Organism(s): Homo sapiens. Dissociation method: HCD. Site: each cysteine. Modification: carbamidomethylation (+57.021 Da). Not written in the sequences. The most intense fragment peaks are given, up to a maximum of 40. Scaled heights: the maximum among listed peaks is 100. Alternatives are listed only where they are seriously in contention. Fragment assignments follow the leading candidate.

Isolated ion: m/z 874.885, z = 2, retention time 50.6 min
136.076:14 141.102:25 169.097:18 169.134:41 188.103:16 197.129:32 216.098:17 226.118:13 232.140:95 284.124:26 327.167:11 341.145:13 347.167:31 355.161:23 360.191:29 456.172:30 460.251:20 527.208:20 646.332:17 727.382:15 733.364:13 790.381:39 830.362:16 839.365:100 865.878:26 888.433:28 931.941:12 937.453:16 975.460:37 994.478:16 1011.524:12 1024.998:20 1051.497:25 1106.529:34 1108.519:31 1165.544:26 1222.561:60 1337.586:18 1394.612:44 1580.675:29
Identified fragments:
839.365,y18^2+
232.140,y2
1222.561,y13
1394.612,y15
790.381,y7
1108.519,y11
347.167,y3
456.172,int. PGEGD
1580.675,y17
1165.544,y12
865.878,parent-18^2+
284.124,int. PGE
141.102,a2
1051.497,y10
355.161,b4
527.208,b6
460.251,y4
169.097,b2
1337.586,y14
646.332,y5
994.478,y9
830.362,y18-18^2+
937.453,y8
226.118,b3
733.364,y6
341.145,int. PGEG
327.167,a4
Leading candidate: APGEGDGGGGGFGSWLDGR, 99%
Mods: none
Bonds covered: 17 of 18
Taxon: Homo sapiens
Measured neutral mass: 1747.755 Da